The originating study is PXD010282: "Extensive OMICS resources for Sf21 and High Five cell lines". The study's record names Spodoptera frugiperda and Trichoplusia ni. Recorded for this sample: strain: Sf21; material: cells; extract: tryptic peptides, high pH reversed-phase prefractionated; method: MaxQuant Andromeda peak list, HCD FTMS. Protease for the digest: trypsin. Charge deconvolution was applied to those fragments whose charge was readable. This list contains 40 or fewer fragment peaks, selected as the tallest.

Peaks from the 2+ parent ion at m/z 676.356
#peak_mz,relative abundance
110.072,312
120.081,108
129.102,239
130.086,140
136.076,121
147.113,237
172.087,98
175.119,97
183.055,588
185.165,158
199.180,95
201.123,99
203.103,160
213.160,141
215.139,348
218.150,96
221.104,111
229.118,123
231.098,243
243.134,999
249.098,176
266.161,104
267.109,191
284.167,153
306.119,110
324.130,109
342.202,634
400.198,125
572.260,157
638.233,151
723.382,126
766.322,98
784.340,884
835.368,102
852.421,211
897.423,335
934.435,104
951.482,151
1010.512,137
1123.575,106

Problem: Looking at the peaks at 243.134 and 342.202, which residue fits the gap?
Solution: Taking the difference yields 99.068, in agreement with valine (V), residue mass 99.068.

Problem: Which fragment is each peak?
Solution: 243.134: b2, 784.340: y6, 342.202: b3, 215.139: a2, 897.423: y7, 110.072: imm H, 129.102: y1-H2O, 147.113: y1, 185.165: internal VI-CO, 572.260: y4, 638.233: internal PDC(cam)QH, 213.160: internal VI, 130.086: y1-NH3, 1010.512: y8, 229.118: internal EV, 266.161: y2-H2O, 201.123: internal EV-CO

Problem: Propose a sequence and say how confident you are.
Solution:
- IEVILPDC(cam)QHK (prob. 99%)